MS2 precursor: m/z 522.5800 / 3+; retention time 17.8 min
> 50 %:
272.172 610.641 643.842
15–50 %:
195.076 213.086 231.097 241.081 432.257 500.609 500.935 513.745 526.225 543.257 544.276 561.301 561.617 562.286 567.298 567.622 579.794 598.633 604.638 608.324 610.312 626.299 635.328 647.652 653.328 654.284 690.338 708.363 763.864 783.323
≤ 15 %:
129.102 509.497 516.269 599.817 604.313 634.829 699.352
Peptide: QNEAYNREEERK, probability 0.90
Chemical formula: C63H100N22O25 | Monoisotopic mass: 1564.7230 Da | Mass error: -3.1 ppm | Intensity explained: 14% | Taxon: Mus musculus | Residues whose order the peaks leave open: Q1-A4, Y5-R7, E10-K12
Assigned peaks:
* 432.257 = y3
* 561.301 = y4
* 690.338 = y5
* 562.286 = y8(2+)
* 129.102 = y1-H2O
* 544.276 = y4-NH3

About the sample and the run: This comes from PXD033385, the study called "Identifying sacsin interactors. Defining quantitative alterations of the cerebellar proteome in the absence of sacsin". Species listed for the study: Homo sapiens and Mus musculus. Sample details: strain: C57BL/6; material: cerebellum; genotype: Sacs knockout; extract: whole tissue lysate (8 M urea); method: Orbitrap Exploris 480. The digest was prepared with trypsin. Which fragmentation method? HCD.